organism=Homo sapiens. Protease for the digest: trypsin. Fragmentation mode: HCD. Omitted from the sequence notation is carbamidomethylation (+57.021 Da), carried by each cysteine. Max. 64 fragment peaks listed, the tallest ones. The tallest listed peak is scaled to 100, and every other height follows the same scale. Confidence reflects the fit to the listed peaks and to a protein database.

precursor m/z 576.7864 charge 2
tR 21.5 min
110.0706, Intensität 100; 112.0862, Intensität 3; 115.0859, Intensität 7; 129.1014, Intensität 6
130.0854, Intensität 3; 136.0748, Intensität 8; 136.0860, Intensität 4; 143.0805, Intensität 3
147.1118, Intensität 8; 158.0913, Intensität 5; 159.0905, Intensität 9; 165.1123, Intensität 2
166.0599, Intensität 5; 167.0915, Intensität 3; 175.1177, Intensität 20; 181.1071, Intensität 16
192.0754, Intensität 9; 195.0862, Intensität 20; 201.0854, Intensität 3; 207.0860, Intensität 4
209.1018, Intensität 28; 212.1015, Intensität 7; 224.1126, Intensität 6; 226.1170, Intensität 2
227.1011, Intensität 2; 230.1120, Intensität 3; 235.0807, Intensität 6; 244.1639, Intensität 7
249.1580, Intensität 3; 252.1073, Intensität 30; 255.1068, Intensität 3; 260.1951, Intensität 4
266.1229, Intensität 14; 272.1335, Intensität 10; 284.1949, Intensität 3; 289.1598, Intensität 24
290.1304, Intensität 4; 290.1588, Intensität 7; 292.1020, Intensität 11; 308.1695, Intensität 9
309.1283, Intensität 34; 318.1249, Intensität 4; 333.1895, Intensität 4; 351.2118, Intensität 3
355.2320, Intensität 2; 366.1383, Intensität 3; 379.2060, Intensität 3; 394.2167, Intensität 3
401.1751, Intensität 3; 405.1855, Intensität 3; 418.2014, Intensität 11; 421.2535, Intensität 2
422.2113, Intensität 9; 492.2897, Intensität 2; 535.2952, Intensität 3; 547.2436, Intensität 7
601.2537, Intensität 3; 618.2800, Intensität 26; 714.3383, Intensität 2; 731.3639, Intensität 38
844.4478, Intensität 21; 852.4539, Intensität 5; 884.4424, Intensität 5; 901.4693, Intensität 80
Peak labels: {"110.0706": "imm H", "112.0862": "imm R-NH3", "158.0913": "y1-NH3", "167.0915": "int. HG-CO", "175.1177": "y1", "195.0862": "int. HG", "201.0854": "int. AE", "224.1126": "a2", "252.1073": "b2", "272.1335": "y2-NH3", "284.1949": "int. GLL", "289.1598": "y2", "308.1695": "int. HGL", "309.1283": "b3", "355.2320": "int. GLLA", "394.2167": "a4", "401.1751": "y3-NH3", "418.2014": "y3", "421.2535": "int. HGLL", "422.2113": "b4", "535.2952": "b5", "547.2436": "y4", "601.2537": "y5-NH3", "618.2800": "y5", "714.3383": "y6-NH3", "731.3639": "y6", "844.4478": "y7", "884.4424": "y8-NH3", "901.4693": "y8"}
Shortlist:
  [+43.0058]-AHGLLAEENR: 90%
Mods: carbamylation on the N-terminus
Calculated monoisotopic mass: 1151.5683 Da
Precursor error: -8.7 ppm
Source protein: Nuclear mitotic apparatus protein 1 (NUMA1, Q14980)
Protein positions: 1443-1452
Taxon: Homo sapiens
Observed mass: 1151.558 Da
Order not fixed by the main ion series: A1-H2